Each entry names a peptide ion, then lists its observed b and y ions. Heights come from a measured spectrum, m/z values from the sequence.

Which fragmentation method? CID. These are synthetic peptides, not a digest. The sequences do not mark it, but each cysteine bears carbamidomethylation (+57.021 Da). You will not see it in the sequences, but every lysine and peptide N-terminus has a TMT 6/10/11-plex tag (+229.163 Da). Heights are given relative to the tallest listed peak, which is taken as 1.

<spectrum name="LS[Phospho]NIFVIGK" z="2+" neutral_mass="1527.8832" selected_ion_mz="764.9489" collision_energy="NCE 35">
<peak_mz>343.254 376.276 433.297 510.253 546.381 624.296 645.450 737.380 792.518 884.448 905.602 983.516 1019.645 1096.600 1153.622 1186.643</peak_mz>
<ab>0.270 0.130 0.780 0.100 0.740 0.070 0.540 0.510 1.000 0.290 0.290 0.380 0.810 0.340 0.050 0.060</ab>
<label>"b1" "y1" "y2" "b2" "y3" "b3" "y4" "b4" "y5" "b5" "y6" "b6" "y7" "b7" "b8" "y8"</label>
</spectrum>

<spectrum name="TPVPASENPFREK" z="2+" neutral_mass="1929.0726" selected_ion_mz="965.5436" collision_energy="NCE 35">
<peak_mz>331.218 376.276 428.271 505.318 510.295 527.339 624.392 661.419 695.429 702.378 713.388 751.912 777.909 782.461 800.438 808.488 905.541 911.504 1019.584 1025.547 1148.626 1235.658 1269.668 1306.695 1403.748 1425.769 1502.816 1554.811 1599.869</peak_mz>
<ab>0.270 0.140 0.010 0.030 0.030 0.310 0.010 0.040 0.070 0.500 0.060 0.020 0.150 0.040 1.000 0.050 0.230 0.280 0.330 0.110 0.040 0.110 0.020 0.050 0.760 0.030 0.040 0.090 0.860</ab>
<label>"b1" "y1" "b2" "y2" "y6²⁺" "b3" "b4" "y3" "b5" "y10²⁺" "b11²⁺" "y11²⁺" "b12²⁺" "b6" "y12²⁺" "y4" "y5" "b7" "y6" "b8" "y7" "y8" "b10" "y9" "y10" "b11" "y11" "b12" "y12"</label>
</spectrum>

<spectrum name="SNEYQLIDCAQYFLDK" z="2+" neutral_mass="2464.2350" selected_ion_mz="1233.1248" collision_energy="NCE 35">
<peak_mz>376.276 431.245 491.303 560.288 604.387 723.351 751.455 851.410 914.518 964.494 1042.577 1077.578 1113.614 1192.605 1273.645 1352.635 1388.672 1423.672 1501.756 1551.731 1614.840 1714.794 1742.898 1861.863 1905.962 1974.947</peak_mz>
<ab>0.310 0.060 0.110 0.250 0.130 0.230 0.220 0.580 0.270 0.620 0.110 0.550 0.180 1.000 0.780 0.110 0.660 0.110 0.320 0.180 0.240 0.120 0.070 0.090 0.090 0.070</ab>
<label>"y1" "b2" "y2" "b3" "y3" "b4" "y4" "b5" "y5" "b6" "y6" "b7" "y7" "b8" "y8" "b9" "y9" "b10" "y10" "b11" "y11" "b12" "y12" "b13" "y13" "b14"</label>
</spectrum>

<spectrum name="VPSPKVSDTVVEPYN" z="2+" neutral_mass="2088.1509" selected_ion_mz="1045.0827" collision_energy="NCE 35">
<peak_mz>329.239 393.177 513.323 621.288 634.884 685.408 720.356 734.942 784.477 821.404 832.441 848.998 880.967 897.524 936.431 967.634 979.056 1023.463 1066.703 1268.761 1369.809 1468.878 1567.946 1696.989 1760.927</peak_mz>
<ab>0.040 0.020 0.030 0.010 0.280 0.120 0.020 0.030 0.280 0.040 0.050 1.000 0.130 0.140 0.020 0.130 0.270 0.100 0.020 0.110 0.080 0.030 0.040 0.120 0.060</ab>
<label>"b1" "y3" "b3" "y5" "b8²⁺" "b9²⁺" "y6" "b10²⁺" "b11²⁺" "y7" "y13²⁺" "b12²⁺" "y14²⁺" "b13²⁺" "y8" "b5" "b14²⁺" "y9" "b6" "b8" "b9" "b10" "b11" "b12" "y14"</label>
</spectrum>

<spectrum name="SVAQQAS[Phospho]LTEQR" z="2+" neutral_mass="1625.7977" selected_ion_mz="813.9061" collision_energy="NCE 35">
<peak_mz>303.178 317.202 416.271 432.220 442.697 487.308 506.727 533.268 570.756 606.274 615.366 646.352 655.809 743.425 814.462 884.387 981.460 1012.446 1140.505 1195.592 1211.542 1310.610 1324.635 1452.693</peak_mz>
<ab>0.660 0.170 0.290 0.200 0.050 0.350 0.030 0.370 0.110 0.110 0.500 0.700 0.070 1.000 0.020 0.440 0.030 0.040 0.020 0.040 0.140 0.050 0.140 0.200</ab>
<label>"y2" "b1" "b2" "y3" "y7²⁺" "b3" "y8²⁺" "y4" "y9²⁺" "y10²⁺" "b4" "y5" "y11²⁺" "b5" "b6" "y7" "b7" "y8" "y9" "b9" "y10" "y11" "b10" "b11"</label>
</spectrum>

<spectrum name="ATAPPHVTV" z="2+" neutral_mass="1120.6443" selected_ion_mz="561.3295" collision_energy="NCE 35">
<peak_mz>402.255 402.732 452.266 455.261 473.292 502.790 552.314 570.345 649.367 804.457</peak_mz>
<ab>0.030 1.000 0.840 0.010 0.140 0.490 0.240 0.030 0.050 0.050</ab>
<label>"b2" "b6²⁺" "b7²⁺" "y4" "b3" "b8²⁺" "y5" "b4" "y6" "b6"</label>
</spectrum>

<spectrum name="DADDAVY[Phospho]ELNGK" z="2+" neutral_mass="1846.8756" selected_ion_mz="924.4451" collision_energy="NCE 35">
<peak_mz>345.197 376.276 416.234 433.297 531.261 547.340 566.286 646.288 659.318 660.424 716.832 717.325 752.350 789.467 816.394 1032.496 1059.423 1131.565 1188.466 1202.602 1301.550 1317.629 1415.593 1432.656 1472.614 1503.693</peak_mz>
<ab>0.240 0.370 0.060 0.320 0.480 0.300 0.010 1.000 0.020 0.150 0.030 0.230 0.020 0.080 0.240 0.160 0.090 0.100 0.120 0.730 0.680 0.350 0.150 0.070 0.220 0.230</ab>
<label>"b1" "y1" "b2" "y2" "b3" "y3" "y7²⁺" "b4" "y9²⁺" "y4" "y10²⁺" "b5" "y11²⁺" "y5" "b6" "y6" "b7" "y7" "b8" "y8" "b9" "y9" "b10" "y10" "b11" "y11"</label>
</spectrum>

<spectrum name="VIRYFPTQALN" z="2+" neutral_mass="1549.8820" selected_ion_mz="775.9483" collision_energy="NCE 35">
<peak_mz>329.239 442.323 503.308 546.288 553.832 555.291 598.424 617.861 643.341 653.379 709.922 761.487 908.556 1005.608 1106.656 1109.574 1222.658 1234.715 1305.752</peak_mz>
<ab>0.020 0.020 0.020 0.020 0.020 0.020 0.010 0.260 0.040 0.580 1.000 0.030 0.120 0.010 0.030 0.010 0.030 0.030 0.040</ab>
<label>"b1" "b2" "b6²⁺" "y5" "b7²⁺" "y9²⁺" "b3" "b8²⁺" "y6" "b9²⁺" "b10²⁺" "b4" "b5" "b6" "b7" "y9" "y10" "b8" "b9"</label>
</spectrum>